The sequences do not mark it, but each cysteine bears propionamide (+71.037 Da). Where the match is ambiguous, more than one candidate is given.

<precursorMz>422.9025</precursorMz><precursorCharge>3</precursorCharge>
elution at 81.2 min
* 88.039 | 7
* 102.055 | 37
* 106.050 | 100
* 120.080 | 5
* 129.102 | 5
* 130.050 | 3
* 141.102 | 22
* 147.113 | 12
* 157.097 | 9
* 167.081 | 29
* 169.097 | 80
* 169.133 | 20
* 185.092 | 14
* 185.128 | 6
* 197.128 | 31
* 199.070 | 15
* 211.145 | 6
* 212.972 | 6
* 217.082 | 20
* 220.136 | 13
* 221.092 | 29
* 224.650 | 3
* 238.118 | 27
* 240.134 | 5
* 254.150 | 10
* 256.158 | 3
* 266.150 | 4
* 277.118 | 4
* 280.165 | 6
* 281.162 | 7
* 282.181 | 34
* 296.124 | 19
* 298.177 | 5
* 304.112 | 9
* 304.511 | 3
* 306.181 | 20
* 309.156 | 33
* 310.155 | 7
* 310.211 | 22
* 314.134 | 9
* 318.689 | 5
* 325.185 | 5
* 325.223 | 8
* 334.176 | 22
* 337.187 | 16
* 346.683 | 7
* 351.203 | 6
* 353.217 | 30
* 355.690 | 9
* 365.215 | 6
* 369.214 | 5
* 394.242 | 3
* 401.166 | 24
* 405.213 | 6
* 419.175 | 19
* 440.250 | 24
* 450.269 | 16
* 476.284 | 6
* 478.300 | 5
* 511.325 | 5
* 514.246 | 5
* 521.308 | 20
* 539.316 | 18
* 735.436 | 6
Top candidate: PALASVPVLPSES - near certain, 99%
Mods: none | Molecular formula: C57H95N13O19 | Monoisotopic mass: 1265.6867 Da | Explained intensity: 66% | Cleavages seen: 8 of 12 | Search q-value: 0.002 | Source protein: N-acyl-aliphatic-L-amino acid amidohydrolase (ACY1, F1MR63) | Measured neutral mass: 1265.686 Da | Order taken from the database: P1-A2, P7-V8, P10-E12
Ion assignments:
  88.04 y1-H2O
  102.06 imm(E)
  106.05 y1
  141.10 a2
  157.10 internal PS-CO
  167.08 internal PS-H2O
  169.10 b2
  169.13 internal VP-CO
  185.09 internal PS
  185.13 internal AL
  197.13 internal VP
  211.15 internal LP
  217.08 y2-H2O
  280.17 internal LPS-H2O
  282.18 b3
  296.12 internal PSE-H2O
  298.18 internal LPS
  304.11 y3-H2O
  310.21 internal PVL
  314.13 internal PSE
  325.22 a4
  353.22 b4
  401.17 y4-H2O
  419.18 y4
  440.25 b5
  511.33 a6
  514.25 y5-H2O
  521.31 b6-H2O
  539.32 b6
  735.44 b8

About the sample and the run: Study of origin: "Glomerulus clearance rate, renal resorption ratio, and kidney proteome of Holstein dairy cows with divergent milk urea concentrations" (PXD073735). Material from Bos taurus was analysed. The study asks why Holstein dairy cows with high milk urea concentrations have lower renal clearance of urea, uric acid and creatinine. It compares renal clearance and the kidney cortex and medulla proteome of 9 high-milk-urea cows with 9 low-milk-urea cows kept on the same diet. Sample conditions: strain: German Holstein; material: kidney cortex and medulla; medium: total mixed ration, 15% crude protein. Proteolysis: trypsin. The mass spectrometer used for acquisition was Q Exactive HF.